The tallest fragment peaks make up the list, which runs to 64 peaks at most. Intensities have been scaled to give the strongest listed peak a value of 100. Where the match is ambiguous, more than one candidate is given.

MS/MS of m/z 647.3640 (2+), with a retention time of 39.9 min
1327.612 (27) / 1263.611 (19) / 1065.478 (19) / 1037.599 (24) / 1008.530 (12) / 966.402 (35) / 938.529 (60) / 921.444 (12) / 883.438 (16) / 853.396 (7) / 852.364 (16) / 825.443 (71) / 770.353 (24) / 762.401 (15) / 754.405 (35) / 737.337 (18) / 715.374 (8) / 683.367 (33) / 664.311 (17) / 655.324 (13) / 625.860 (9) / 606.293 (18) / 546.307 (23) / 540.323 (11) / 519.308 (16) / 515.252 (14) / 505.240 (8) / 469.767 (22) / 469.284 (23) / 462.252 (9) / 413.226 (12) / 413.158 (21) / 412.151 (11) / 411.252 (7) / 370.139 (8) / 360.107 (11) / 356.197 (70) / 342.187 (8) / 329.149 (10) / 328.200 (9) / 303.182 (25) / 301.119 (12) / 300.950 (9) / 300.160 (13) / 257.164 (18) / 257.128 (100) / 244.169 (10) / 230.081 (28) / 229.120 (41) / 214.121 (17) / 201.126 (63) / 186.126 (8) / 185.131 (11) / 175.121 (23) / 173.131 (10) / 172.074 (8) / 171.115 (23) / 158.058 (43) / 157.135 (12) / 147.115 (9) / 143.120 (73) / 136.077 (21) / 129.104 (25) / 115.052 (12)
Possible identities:
#1 (carb)-NVVIAAHGNSLR: highly likely
Modified residues: carbamylation on the N-terminus | Molecular formula: C54H92N20O17 | Theoretical neutral mass: 1292.6949 Da | Mass error: +14.3 ppm | Neutral mass: 1292.713 Da | Residues the ladder does not order: G8-L11
Assignments:
157.135  internal IA-CO
158.058  b1
172.074  internal GN
173.131  internal SL-CO
175.121  y1
185.131  internal IA
201.126  internal SL
257.128  b2
328.200  a3
342.187  y6++
356.197  b3
413.226  y8++
469.284  b4
469.767  y9++
519.308  y10++
540.323  b5
546.307  y5
683.367  y6
754.405  y7
825.443  y8
938.529  y9
1037.599  y10

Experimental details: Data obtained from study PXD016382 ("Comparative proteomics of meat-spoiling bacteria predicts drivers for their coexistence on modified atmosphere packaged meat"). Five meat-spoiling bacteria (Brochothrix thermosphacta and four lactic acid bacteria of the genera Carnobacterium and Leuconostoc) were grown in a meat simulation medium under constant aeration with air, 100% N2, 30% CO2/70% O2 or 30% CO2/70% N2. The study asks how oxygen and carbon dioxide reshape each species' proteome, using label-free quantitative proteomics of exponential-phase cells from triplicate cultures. Experimental condition: material: bacterial cells; medium: meat simulation medium; time: exponential growth phase. Digested with trypsin. Acquisition details: instrument Q Exactive HF-X, fragmentation HCD.